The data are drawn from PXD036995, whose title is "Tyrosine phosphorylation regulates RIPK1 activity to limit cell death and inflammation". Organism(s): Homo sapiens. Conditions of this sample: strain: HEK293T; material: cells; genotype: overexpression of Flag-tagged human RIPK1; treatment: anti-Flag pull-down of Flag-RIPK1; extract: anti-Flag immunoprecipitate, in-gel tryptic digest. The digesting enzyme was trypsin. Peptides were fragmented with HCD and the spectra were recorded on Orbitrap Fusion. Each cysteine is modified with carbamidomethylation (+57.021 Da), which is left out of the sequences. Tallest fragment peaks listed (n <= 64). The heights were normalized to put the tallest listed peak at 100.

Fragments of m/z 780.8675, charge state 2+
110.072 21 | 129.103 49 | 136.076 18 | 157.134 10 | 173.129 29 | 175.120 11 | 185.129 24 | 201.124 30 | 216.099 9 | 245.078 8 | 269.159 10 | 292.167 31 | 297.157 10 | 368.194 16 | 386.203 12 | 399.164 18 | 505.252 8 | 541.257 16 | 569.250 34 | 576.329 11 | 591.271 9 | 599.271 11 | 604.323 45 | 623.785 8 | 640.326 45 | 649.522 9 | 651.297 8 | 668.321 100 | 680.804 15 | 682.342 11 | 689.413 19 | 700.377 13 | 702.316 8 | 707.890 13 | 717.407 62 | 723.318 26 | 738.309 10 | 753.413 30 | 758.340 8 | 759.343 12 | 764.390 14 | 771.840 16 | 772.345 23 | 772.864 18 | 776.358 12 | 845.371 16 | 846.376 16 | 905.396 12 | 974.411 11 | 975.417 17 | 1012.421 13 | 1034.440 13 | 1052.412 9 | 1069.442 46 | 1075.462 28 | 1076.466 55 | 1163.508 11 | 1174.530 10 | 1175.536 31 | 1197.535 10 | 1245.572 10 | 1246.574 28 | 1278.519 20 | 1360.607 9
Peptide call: TVYKGPNCIEHNE
Conf.: 0.75
Other candidates: none of these [0.25]
Neutral mass: 1559.720 Da
Peak assignments: 110.072 is imm(H), 136.076 is imm(Y), 173.129 is a2, 201.124 is b2, 245.078 is y2-NH3, 399.164 is y3, 599.271 is y10++, 680.804 is y11++, 772.345 is p-NH3++, 1012.421 is y8, 1052.412 is y9-NH3, 1069.442 is y9, 1197.535 is y10, 1360.607 is y11